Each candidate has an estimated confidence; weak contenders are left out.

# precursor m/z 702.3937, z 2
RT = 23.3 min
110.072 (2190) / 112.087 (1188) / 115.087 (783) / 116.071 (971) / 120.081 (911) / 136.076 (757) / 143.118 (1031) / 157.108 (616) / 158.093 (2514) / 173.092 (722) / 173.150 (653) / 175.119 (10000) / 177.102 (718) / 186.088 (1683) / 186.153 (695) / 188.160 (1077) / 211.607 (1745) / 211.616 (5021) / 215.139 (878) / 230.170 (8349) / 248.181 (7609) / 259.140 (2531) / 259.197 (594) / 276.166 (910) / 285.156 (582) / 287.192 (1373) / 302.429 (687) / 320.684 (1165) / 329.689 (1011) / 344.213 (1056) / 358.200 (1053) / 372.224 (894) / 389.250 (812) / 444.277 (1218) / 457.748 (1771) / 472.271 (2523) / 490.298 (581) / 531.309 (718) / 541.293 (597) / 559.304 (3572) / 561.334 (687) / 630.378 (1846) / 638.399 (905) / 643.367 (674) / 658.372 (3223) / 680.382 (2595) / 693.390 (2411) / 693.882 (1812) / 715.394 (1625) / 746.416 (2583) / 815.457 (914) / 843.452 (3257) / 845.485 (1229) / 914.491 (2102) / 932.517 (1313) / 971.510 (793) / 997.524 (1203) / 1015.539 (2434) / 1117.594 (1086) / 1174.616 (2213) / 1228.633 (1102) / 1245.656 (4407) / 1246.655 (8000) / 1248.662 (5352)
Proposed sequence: (tmt)-GGQSVGQATLTR
How sure: firm
Precursor mass error: -0.2 ppm | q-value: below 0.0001 | From protein: Cytochrome b6 (petB, Q54711) | Location: 171-182 | Measured neutral mass: 1402.773 Da
Annotated peaks:
110.072 (2190) <unknown> / 112.087 (1188) <imm R-NH3> / 115.087 (783) <unknown> / 116.071 (971) <unknown> / 120.081 (911) <unknown> / 136.076 (757) <unknown> / 143.118 (1031) <unknown> / 157.108 (616) <y1-H2O> / 158.093 (2514) <y1-NH3> / 173.092 (722) <internal-AT> / 173.150 (653) <unknown> / 175.119 (10000) <y1> / 177.102 (718) <unknown> / 186.088 (1683) <internal-GQ> / 186.153 (695) <unknown> / 188.160 (1077) <unknown> / 211.607 (1745) <unknown> / 211.616 (5021) <unknown> / 215.139 (878) <internal-TL> / 230.170 (8349) <tag ion> / 248.181 (7609) <unknown> / 259.140 (2531) <y2-NH3> / 259.197 (594) <a1> / 276.166 (910) <y2> / 285.156 (582) <internal-VGQ> / 287.192 (1373) <b1> / 302.429 (687) <unknown> / 320.684 (1165) <unknown> / 329.689 (1011) <unknown> / 344.213 (1056) <b2> / 358.200 (1053) <unknown> / 372.224 (894) <y3-NH3> / 389.250 (812) <y3> / 444.277 (1218) <a3> / 457.748 (1771) <unknown> / 472.271 (2523) <b3> / 490.298 (581) <y4> / 531.309 (718) <a4> / 541.293 (597) <b4-H2O> / 559.304 (3572) <b4> / 561.334 (687) <y5> / 630.378 (1846) <a5> / 638.399 (905) <unknown> / 643.367 (674) <unknown> / 658.372 (3223) <b5> / 680.382 (2595) <unknown> / 693.390 (2411) <precursor-H2O 2+> / 693.882 (1812) <precursor-NH3 2+> / 715.394 (1625) <b6> / 746.416 (2583) <y7> / 815.457 (914) <a7> / 843.452 (3257) <b7> / 845.485 (1229) <y8> / 914.491 (2102) <b8> / 932.517 (1313) <y9> / 971.510 (793) <unknown> / 997.524 (1203) <b9-H2O> / 1015.539 (2434) <b9> / 1117.594 (1086) <y11> / 1174.616 (2213) <unknown> / 1228.633 (1102) <unknown> / 1245.656 (4407) <unknown> / 1246.655 (8000) <unknown> / 1248.662 (5352) <unknown>

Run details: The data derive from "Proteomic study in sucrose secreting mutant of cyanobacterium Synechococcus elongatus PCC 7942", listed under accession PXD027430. Sample origin: Synechococcus elongatus PCC 7942 = FACHB-805. The sample: strain: PCC 7942. Proteins were subjected to digestion with trypsin. Instrument of acquisition: Q Exactive HF.